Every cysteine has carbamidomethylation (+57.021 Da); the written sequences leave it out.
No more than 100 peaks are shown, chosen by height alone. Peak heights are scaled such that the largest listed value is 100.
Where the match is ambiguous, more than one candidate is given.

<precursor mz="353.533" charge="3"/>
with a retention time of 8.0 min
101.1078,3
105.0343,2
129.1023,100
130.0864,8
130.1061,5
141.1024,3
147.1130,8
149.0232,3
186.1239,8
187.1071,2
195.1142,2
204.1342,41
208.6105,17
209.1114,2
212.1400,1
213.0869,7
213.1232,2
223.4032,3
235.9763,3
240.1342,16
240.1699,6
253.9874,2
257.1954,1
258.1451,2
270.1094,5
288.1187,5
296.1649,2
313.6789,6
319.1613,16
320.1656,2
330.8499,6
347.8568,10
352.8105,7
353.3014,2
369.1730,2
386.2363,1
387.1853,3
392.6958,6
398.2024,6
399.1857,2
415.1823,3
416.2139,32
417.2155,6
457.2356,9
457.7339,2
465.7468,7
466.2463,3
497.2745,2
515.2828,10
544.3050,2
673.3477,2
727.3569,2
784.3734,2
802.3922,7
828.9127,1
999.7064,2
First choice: KKEEKPN[+0.9840]GK [secure, 99%]
Molecular formula: C45H79N13O16
Theoretical neutral mass: 1057.5768 Da
Cleavages seen: 8 of 8
Protein: Ribosome-binding protein 1 (RRBP1, Q9P2E9)
Location: 74-82
Protein's organism: Homo sapiens
Neutral mass: 1057.577 Da
Stretches of unproven order: none
Fragment annotation: 101.1078 (a1+), 129.1023 (b2++), 130.0864 (y1-NH3+), 147.1130 (y1+), 186.1239 (y2-H2O+), 187.1071 (y2-NH3+), 204.1342 (y2+), 208.6105 (y4++), 209.1114 (y4++ isotope), 213.0869 (int(PN[+0.9840])), 240.1699 (b2-NH3+), 257.1954 (b2+), 258.1451 (b4++), 270.1094 (int(PN[+0.9840]G)), 313.6789 (b5-NH3++), 319.1613 (y3+), 320.1656 (y3+ isotope), 347.8568 (precursor-NH3+++), 386.2363 (b3+), 387.1853 (int(KEE)), 392.6958 (y7-H2O++), 398.2024 (y4-H2O+), 399.1857 (y4-NH3+), 416.2139 (y4+), 417.2155 (y4+ isotope), 457.2356 (y8-NH3++), 457.7339 (y8-NH3++ isotope), 465.7468 (y8++), 466.2463 (y8++ isotope), 497.2745 (b4-H2O+), 515.2828 (b4+), 544.3050 (y5+), 673.3477 (y6+), 802.3922 (y7+)

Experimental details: Material from Homo sapiens was analysed. The sample: material: liver tissue; method: LC-MS/MS, Q Exactive HF. Cleavage enzyme: trypsin. The peptide ions were fragmented by HCD.